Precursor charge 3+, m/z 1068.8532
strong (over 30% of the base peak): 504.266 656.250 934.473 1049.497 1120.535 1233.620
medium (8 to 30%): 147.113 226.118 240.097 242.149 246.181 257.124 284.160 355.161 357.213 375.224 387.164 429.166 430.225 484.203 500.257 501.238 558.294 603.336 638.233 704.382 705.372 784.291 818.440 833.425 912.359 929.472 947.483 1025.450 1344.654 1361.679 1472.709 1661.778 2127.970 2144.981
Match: STLQQFLELPQEEGDQQIADTETVEEVK
ID confidence: almost certain
Chemical formula: C137H218N34O54
Monoisotopic mass: 3203.5358 Da
Explained intensity: 82%
Backbone bonds with an ion: 18 of 27
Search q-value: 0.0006
Taxon: Cricetulus griseus
Residues whose order the peaks leave open: S1-Q4, F6-L7, P10-E13, G14-Q16
Peak identities:
147.113  y1
246.181  y2
375.224  y3
504.266  y4
603.336  y5
704.382  y6
833.425  y7
934.473  y8
1049.497  y9
1120.535  y10
1233.620  y11
1361.679  y12
1661.778  y15
2144.981  y19
430.225  b4
558.294  b5
818.440  b7
947.483  b8
357.213  y3-H2O
1344.654  y12-NH3
1472.709  y13-NH3
2127.970  y19-NH3
284.160  b3-H2O
929.472  b8-H2O
226.118  PQ internal
242.149  LQ internal
257.124  QQ internal
355.161  PQE internal
484.203  PQEE internal
656.250  PQEEGD internal

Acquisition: This one is from Cricetulus griseus. Sample details: strain: CHO cells; material: cells; extract: membrane fraction. Enzymatic digestion was performed using trypsin. The spectra were recorded on Q Exactive HF. Multiply charged fragments may be listed at their singly charged m/z, since the data were charge-deconvoluted.